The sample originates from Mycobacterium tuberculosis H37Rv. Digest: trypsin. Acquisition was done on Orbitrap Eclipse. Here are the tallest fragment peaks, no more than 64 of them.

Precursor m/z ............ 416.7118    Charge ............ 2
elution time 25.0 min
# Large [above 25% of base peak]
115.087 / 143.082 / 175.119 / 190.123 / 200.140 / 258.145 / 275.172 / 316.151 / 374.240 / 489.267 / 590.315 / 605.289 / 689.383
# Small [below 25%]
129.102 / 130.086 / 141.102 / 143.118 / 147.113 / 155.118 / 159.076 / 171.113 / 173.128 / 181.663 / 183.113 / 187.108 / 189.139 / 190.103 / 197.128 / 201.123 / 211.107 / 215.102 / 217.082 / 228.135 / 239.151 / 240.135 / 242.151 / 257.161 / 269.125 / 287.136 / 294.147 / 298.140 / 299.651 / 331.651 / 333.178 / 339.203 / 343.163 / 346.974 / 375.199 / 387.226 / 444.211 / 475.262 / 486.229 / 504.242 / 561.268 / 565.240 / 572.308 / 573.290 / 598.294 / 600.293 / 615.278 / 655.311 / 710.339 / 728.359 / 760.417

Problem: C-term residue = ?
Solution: That is arginine (R).

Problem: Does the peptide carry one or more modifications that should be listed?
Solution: No, there is none to report.

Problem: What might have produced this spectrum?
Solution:
* NLTEAER, high, 98%

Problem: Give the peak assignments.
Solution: y1+ (175.12); a2+ (200.14); b2-NH3+ (211.11); b2+ (228.14); y2-NH3+ (287.14); y5-H2O++ (294.15); y3+ (375.20); y4-H2O+ (486.23); y4+ (504.24); y5+ (605.29)
Further peaks fit a co-eluting peptide: AAVTDVQK [z=2] - b2+ (143.08); y1+ (147.11); b3+ (242.15); y2+ (275.17); y3+ (374.24); y4+ (489.27); y5+ (590.32); y6+ (689.38); y7+ (760.42)